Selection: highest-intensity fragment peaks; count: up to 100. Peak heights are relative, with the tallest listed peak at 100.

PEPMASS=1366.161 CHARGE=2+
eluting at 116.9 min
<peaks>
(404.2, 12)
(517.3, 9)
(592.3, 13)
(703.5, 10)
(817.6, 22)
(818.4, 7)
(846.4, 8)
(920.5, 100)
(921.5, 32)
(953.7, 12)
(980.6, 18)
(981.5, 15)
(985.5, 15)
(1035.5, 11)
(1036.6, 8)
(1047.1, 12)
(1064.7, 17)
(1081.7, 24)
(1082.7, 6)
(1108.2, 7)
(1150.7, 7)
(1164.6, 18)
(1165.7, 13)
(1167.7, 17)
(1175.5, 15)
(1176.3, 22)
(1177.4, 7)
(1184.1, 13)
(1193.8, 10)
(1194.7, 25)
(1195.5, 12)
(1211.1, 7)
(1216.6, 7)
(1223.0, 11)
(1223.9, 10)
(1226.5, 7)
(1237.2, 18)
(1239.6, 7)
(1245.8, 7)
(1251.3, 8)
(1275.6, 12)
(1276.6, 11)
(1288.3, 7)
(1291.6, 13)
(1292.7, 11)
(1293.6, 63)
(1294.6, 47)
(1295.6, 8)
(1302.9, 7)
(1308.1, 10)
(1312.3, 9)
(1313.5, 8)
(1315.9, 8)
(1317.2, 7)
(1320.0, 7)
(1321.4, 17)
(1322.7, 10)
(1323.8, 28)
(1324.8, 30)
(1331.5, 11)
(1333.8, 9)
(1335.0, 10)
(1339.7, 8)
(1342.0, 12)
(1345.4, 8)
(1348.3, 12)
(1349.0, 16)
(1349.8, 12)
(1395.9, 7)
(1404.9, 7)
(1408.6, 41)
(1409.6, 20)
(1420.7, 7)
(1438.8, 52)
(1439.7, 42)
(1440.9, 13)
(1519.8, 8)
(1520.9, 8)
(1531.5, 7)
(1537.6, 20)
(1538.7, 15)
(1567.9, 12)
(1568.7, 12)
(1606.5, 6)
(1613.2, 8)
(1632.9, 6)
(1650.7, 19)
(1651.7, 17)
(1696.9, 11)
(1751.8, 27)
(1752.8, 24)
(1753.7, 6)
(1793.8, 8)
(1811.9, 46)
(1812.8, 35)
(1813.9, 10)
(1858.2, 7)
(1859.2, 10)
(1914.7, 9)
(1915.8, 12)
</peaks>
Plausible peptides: {"[TMTpro]-VLGENYTLEDEEDSQIC[Carbamidomethyl]TVGR": "almost certain, 99%"}
PTMs: a TMTpro tag on the N-terminus and carbamidomethylation on C17; Chemical formula: C108[13C]7H184N28[15N]2O44S; Intensity explained: 61%; Bond coverage: 12 of 20; Protein's organism: Homo sapiens; Precursor neutral mass: 2730.307 Da; Order not shown by the fragments: V1-L2, G3-E4, S14-I16, C17-R21
Ion assignments: 517.3 b2 | 592.3 y5 | 703.5 b4 | 817.6 b5 | 818.4 b5 iso1 | 920.5 y8 | 921.5 y8 iso1 | 980.6 b6 | 981.5 b6 iso1 | 1035.5 y9 | 1036.6 y9 iso1 | 1064.7 b7-NH3 | 1081.7 b7 | 1082.7 b7 iso1 | 1108.2 y19²⁺ | 1164.6 y10 | 1165.7 y10 iso1 | 1194.7 b8 | 1195.5 b8 iso1 | 1275.6 y11-H2O | 1293.6 y11 | 1294.6 y11 iso1 | 1323.8 b9 | 1408.6 y12 | 1409.6 y12 iso1 | 1420.7 b10-H2O | 1438.8 b10 | 1439.7 b10 iso1 | 1519.8 y13-H2O | 1520.9 y13-H2O iso1 | 1537.6 y13 | 1538.7 y13 iso1 | 1567.9 b11 | 1568.7 b11 iso1 | 1632.9 y14-H2O | 1650.7 y14 | 1651.7 y14 iso1 | 1696.9 b12 | 1751.8 y15 | 1752.8 y15 iso1 | 1793.8 b13-H2O | 1811.9 b13 | 1812.8 b13 iso1

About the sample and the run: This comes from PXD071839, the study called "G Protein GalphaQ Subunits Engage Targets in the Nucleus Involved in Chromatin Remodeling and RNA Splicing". The sample derives from Homo sapiens. The enzyme used for digestion was trypsin. These are CID spectra acquired on Orbitrap Fusion. The fragment scans are low resolution (about ±0.5 m/z).